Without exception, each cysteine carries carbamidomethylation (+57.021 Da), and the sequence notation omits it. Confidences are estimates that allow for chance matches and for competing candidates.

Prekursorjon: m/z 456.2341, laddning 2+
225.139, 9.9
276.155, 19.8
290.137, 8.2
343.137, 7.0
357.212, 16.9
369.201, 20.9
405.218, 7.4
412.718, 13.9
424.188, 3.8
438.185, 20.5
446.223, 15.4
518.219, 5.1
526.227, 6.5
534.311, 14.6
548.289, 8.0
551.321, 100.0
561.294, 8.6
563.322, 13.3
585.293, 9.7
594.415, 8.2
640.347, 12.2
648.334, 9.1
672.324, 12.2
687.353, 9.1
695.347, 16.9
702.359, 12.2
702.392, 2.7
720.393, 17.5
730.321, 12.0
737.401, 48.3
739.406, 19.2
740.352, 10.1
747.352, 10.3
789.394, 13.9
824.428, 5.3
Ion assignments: {"276.155": "y(2) +EK", "551.321": "y(4) +FK", "737.401": "y(5) +W", "369.201": "y(5)^2", "824.428": "y(6) +S", "412.718": "y(6)^2", "343.137": "b(3)-H2O"}
Sequence: SSWFKEK (confidence 99%)
Formula: C43H62N10O12
Theoretical neutral mass: 910.4549 Da
Share of listed intensity explained: 41%
Cleavages seen: 4 of 6
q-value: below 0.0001
Neutral mass: 910.454 Da
Residues whose order the peaks leave open: F4-K5, E6-K7

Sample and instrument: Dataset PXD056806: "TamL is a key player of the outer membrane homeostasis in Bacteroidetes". Sample species: Flavobacterium johnsoniae. Experimental condition: medium: CYE medium. enzyme=trypsin. The data come from timsTOF Pro.